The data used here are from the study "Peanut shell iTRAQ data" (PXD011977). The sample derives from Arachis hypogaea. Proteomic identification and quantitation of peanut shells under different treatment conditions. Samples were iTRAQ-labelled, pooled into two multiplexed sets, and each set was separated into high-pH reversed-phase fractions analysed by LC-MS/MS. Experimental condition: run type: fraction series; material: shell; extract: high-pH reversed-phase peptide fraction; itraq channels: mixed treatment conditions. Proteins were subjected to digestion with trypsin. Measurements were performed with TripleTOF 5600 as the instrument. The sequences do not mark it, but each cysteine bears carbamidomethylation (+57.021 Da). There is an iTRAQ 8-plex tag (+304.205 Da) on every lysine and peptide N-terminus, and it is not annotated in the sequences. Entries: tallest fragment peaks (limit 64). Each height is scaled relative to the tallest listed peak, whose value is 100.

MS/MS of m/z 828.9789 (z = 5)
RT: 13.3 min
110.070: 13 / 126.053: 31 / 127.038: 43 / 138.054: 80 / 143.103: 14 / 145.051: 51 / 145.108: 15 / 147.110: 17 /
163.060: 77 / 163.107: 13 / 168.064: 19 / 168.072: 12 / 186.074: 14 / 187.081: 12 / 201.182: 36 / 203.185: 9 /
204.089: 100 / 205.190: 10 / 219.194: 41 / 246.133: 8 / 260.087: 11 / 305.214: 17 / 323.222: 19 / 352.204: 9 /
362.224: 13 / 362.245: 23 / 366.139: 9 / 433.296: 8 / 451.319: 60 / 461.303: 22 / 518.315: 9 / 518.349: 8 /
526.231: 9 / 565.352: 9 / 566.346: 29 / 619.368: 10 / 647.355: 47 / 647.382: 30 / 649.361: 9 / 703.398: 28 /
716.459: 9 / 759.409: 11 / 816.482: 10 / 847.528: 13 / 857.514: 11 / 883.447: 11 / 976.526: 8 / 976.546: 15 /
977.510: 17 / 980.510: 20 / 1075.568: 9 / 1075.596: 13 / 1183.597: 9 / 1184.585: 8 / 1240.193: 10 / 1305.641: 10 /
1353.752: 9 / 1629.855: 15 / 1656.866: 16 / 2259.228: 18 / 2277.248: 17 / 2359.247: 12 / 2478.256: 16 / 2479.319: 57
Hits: {"GVGEPLN(+1864.63)ETVCIHDK": "strong, 90%"}
Elemental formula: C154[13C]14H278N28[15N]2O86S | Share of listed intensity explained: 44% | Bond coverage: 10 of 14 | Measured neutral mass: 4139.858 Da | Order not shown by the fragments: G1-V2, P5-L6, N7-T9
Fragment ions:
110.070: 13 "immonium H" / 126.053: 31 "?" / 127.038: 43 "?" / 138.054: 80 "HexNAc fragment oxonium" / 143.103: 14 "?" / 145.051: 51 "?" / 145.108: 15 "?" / 147.110: 17 "?" /
163.060: 77 "?" / 163.107: 13 "?" / 168.064: 19 "HexNAc-2H2O oxonium" / 168.072: 12 "?" / 186.074: 14 "HexNAc-H2O oxonium" / 187.081: 12 "?" / 201.182: 36 "?" / 203.185: 9 "?" /
204.089: 100 "HexNAc oxonium" / 205.190: 10 "?" / 219.194: 41 "?" / 246.133: 8 "?" / 260.087: 11 "?" / 305.214: 17 "whole tag" / 323.222: 19 "?" / 352.204: 9 "y3(2+)" /
362.224: 13 "?" / 362.245: 23 "?" / 366.139: 9 "HexHexNAc oxonium" / 433.296: 8 "?" / 451.319: 60 "y1" / 461.303: 22 "b2" / 518.315: 9 "b3" / 518.349: 8 "?" /
526.231: 9 "?" / 565.352: 9 "?" / 566.346: 29 "y2" / 619.368: 10 "a4" / 647.355: 47 "b4" / 647.382: 30 "?" / 649.361: 9 "?" / 703.398: 28 "y3" /
716.459: 9 "?" / 759.409: 11 "Y0(3+)" / 816.482: 10 "y4" / 847.528: 13 "?" / 857.514: 11 "b6" / 883.447: 11 "?" / 976.526: 8 "y5" / 976.546: 15 "?" /
977.510: 17 "?" / 980.510: 20 "?" / 1075.568: 9 "?" / 1075.596: 13 "y6" / 1183.597: 9 "?" / 1184.585: 8 "?" / 1240.193: 10 "?" / 1305.641: 10 "?" /
1353.752: 9 "?" / 1629.855: 15 "y11" / 1656.866: 16 "?" / 2259.228: 18 "?" / 2277.248: 17 "?" / 2359.247: 12 "?" / 2478.256: 16 "?" / 2479.319: 57 "Y1"